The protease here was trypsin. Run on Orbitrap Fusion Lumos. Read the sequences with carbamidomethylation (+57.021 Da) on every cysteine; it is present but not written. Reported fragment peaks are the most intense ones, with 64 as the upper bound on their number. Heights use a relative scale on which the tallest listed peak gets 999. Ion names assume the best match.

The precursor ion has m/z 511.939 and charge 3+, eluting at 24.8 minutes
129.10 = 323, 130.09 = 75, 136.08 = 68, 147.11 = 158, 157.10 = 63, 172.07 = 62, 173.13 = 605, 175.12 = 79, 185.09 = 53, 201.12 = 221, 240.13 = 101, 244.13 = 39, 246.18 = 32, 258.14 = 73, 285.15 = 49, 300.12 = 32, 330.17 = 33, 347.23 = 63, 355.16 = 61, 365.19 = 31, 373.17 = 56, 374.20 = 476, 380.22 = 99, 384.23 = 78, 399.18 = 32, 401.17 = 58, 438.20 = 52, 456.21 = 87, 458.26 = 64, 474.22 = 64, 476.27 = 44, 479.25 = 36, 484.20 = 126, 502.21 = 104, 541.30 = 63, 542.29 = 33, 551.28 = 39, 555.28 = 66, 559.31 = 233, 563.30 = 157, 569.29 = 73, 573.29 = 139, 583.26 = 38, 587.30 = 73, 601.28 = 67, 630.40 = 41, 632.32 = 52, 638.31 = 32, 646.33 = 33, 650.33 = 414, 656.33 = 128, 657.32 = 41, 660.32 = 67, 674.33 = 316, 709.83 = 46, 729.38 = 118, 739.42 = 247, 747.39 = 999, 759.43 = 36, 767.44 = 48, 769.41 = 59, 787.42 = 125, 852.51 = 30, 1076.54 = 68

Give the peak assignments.
147.11 → y1 +K
246.18 → y2 +V
347.23 → y3 +T
476.27 → y4 +E
563.30 → y5 +S
650.33 → y6 +S
747.39 → y7 +P
374.20 → y7^2+
1076.54 → y10 +N(+0.98)TL
201.12 → b2 +TV
330.17 → b3 +E
458.26 → b4 +K
573.29 → b5 +N(+0.98)
674.33 → b6 +T
787.42 → b7 +L
129.10 → y1-H2O
130.09 → y1-NH3
632.32 → y6-H2O
729.38 → y7-H2O
365.19 → y7-H2O^2+
555.28 → b5-H2O
656.33 → b6-H2O
769.41 → b7-H2O
173.13 → a2
759.43 → a7
157.10 → internal PS-CO
185.09 → internal PS
240.13 → internal EK-H2O
244.13 → internal KN(+0.98)
258.14 → internal EK
355.16 → internal EKN(+0.98)-H2O
373.17 → internal EKN(+0.98)
401.17 → internal PSSE
474.22 → internal EKN(+0.98)T
502.21 → internal PSSET
601.28 → internal PSSETV

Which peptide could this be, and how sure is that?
{"TVEKN(+0.98)TLPSSETVK": "confident, 99%"}

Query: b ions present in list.
b2, b3, b4, b5, b6 and b7.

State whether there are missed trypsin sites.
n = 1; after K4.

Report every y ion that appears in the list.
y1, y2, y3, y4, y5, y6, y7 and y10.